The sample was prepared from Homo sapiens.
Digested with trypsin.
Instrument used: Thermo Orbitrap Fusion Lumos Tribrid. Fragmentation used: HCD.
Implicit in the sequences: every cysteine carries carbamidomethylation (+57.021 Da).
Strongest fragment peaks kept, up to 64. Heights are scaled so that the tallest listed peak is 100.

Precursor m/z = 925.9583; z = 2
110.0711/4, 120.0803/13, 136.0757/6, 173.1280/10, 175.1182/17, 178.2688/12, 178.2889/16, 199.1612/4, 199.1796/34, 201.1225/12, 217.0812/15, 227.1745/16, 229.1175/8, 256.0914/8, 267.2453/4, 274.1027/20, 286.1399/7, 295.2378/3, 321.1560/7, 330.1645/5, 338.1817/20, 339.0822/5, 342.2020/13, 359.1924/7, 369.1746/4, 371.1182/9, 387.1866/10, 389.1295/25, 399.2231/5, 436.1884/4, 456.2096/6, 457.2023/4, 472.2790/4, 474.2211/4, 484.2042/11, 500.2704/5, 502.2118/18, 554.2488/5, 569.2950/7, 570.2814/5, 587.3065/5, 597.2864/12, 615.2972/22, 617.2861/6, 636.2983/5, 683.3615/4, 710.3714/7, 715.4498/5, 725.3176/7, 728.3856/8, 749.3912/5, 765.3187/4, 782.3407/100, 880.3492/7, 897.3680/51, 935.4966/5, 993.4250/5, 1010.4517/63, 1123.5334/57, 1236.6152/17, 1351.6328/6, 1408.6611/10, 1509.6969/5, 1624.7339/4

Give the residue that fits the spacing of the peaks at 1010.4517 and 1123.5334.
Between the peaks lies a gap of 113.0817, matching leucine or isoleucine (L/I), for which the residue mass is 113.0841.

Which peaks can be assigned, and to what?
175.1182 (y_1 +R); 338.1817 (y_2 +Y); 554.2488 (y_4 +SE); 725.3176 (y_6 +GN); 782.3407 (y_7 +G); 897.3680 (y_8 +D); 1010.4517 (y_9 +I); 1123.5334 (y_10 +I); 1236.6152 (y_11 +I); 1351.6328 (y_12 +D); 1408.6611 (y_13 +G); 1509.6969 (y_14 +T); 1624.7339 (y_15 +D); 227.1745 (b_2 +LL); 342.2020 (b_3 +D); 500.2704 (b_5 +TG); 615.2972 (b_6 +D); 728.3856 (b_7 +I); 321.1560 (y_2-NH3); 765.3187 (y_7-NH3); 880.3492 (y_8-NH3); 993.4250 (y_9-NH3); 597.2864 (b_6-H2O); 710.3714 (b_7-H2O); 199.1796 (a_2); 201.1225 (int LD-CO); 217.0812 (int DT); 229.1175 (int LD); 256.0914 (int DTG-H2O); 274.1027 (int DTG); 286.1399 (int GDI); 330.1645 (int LDT); 387.1866 (int LDTG); 389.1295 (int DTGD); 399.2231 (int GDII); 136.0757 (Imm-Y)

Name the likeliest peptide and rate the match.
LLDTGDIIIDGGNSEYR
Confidence: confident, 99%

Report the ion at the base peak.
That peak, m/z 782.3407, is y_7: the last 7 residues (GGNSEYR), charge 1+.